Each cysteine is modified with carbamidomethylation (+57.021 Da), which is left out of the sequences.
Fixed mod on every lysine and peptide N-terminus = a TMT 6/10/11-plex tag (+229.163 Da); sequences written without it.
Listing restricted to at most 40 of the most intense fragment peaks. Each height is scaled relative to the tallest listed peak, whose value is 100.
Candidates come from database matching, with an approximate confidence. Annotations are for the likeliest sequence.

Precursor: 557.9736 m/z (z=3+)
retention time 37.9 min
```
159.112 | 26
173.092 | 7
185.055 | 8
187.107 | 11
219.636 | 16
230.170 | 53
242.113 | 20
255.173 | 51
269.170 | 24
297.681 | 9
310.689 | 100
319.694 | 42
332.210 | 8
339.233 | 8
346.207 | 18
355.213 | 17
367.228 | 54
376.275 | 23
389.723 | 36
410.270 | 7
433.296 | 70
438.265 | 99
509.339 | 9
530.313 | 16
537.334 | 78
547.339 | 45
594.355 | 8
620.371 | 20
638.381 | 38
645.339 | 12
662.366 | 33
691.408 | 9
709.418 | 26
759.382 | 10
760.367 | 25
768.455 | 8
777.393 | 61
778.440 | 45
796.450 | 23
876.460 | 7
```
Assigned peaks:
376.28 y1
433.30 y2
547.34 y3
662.37 y4
777.39 y5
876.46 y6
367.23 b1
438.27 b2
219.64 b2^2+
537.33 b3
269.17 b3^2+
638.38 b4
319.69 b4^2+
709.42 b5
355.21 b5^2+
796.45 b6
530.31 y3-17
645.34 y4-17
759.38 y5-18
760.37 y5-17
620.37 b4-18
310.69 b4-18^2+
691.41 b5-18
346.21 b5-18^2+
778.44 b6-18
389.72 b6-18^2+
339.23 a1
410.27 a2
509.34 a3
768.46 a6
159.11 int. SV-28
173.09 int. TA
187.11 int. SV
230.17 intact tag
Ranked matches:
  HAVTASVDDNGK (prob. 99%)
Mods: only the fixed ones; Calculated mass: 1670.8993 Da; Error: -0.2 ppm; Share of listed intensity explained: 91%; Backbone bonds with an ion: 11 of 11; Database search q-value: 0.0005; Protein: Fondue, isoform B (fon, Q9VIX7); Protein positions: 558-569; Organism: Drosophila melanogaster; Observed mass: 1670.899 Da; Specificity: one end was not made by the enzyme

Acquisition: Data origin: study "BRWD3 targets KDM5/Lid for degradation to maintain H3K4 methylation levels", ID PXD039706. Source species: Drosophila melanogaster. Enzyme used for proteolysis: trypsin. Spectra were acquired by HCD fragmentation; the instrument was Orbitrap Fusion.